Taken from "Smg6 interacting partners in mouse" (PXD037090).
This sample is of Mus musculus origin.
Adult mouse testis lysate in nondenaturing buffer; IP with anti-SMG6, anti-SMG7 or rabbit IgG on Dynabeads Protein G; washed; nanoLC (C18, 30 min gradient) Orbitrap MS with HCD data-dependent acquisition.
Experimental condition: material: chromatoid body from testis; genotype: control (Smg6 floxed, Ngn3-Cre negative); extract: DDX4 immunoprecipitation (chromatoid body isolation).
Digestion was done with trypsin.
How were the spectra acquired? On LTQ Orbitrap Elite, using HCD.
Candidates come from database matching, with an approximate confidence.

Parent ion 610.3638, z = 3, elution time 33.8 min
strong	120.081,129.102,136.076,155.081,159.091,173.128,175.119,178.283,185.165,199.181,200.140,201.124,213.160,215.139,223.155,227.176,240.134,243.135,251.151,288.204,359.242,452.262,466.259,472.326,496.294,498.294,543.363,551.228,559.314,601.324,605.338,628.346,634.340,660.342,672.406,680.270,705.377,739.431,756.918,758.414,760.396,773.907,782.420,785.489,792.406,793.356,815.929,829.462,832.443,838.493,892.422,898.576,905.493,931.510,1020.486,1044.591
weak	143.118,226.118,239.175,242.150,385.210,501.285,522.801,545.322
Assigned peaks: y1 = 175.12 | y2 = 288.20 | y3 = 359.24 | y4 = 472.33 | y5 = 543.36 | y6 = 672.41 | y7 = 785.49 | y8 = 898.58 | b4 = 501.29 | b4^2 = 251.15 | b7 = 832.44 | b8 = 931.51 | b8^2 = 466.26 | b9 = 1044.59 | b9^2 = 522.80 | internal VL-CO = 185.17 | internal LL-CO = 199.18 | internal VL = 213.16 | internal LE-CO = 215.14 | internal LL = 227.18 | internal LE = 243.14 | internal EALA = 385.21 | imm(Y) = 136.08
Sequences that fit:
  VKC(+57.02)IPYAVLLEALALR (confidence 99%)
Modified residues: carbamidomethylation on C3
Formula: C85H145N21O21S
Theoretical neutral mass: 1828.0645 Da
Share of listed intensity explained: 47%
Backbone bonds with an ion: 10 of 15
Precursor neutral mass: 1828.070 Da
Residues the ladder does not order: V1-I4, P5-A7